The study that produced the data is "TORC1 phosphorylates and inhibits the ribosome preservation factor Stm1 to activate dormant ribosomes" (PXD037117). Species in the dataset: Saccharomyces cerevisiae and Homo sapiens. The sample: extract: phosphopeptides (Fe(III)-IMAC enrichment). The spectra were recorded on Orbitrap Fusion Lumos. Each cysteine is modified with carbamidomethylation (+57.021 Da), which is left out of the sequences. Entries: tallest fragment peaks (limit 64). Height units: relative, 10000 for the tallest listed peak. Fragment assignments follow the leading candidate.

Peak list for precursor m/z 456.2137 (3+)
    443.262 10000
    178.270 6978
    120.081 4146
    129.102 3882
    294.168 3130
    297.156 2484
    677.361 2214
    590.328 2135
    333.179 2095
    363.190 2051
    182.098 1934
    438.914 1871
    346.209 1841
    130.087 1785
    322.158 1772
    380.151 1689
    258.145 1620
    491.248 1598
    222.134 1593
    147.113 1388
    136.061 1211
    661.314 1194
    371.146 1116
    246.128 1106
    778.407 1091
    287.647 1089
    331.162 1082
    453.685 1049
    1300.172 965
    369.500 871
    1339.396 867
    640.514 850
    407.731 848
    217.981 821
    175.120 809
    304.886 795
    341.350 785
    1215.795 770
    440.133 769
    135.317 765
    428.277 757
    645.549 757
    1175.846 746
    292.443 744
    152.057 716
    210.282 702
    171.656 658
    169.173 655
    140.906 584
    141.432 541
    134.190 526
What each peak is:
ion	m/z
y4	443.262
F immonium	120.081
y1-H2O	129.102
b2	294.168
internal PAQ	297.156
y6	677.361
y5	590.328
b3-H3PO4	363.190
b3-H3PO4^2	182.098
y3	346.209
y1-NH3	130.087
b6-H2O^2	380.151
y2-NH3	258.145
b4-H3PO4	491.248
y4^2	222.134
y1	147.113
b4-H3PO4^2	246.128
y7	778.407
b7-H2O^2	453.685
Best candidate: RHS(+79.97)QTSFPAQK
Certainty: 99%
Close rivals: -
Share of listed intensity explained: 57%
Bond coverage: 7 of 10
Order not fixed by the main ion series: R1-H2, S3-Q4, A9-Q10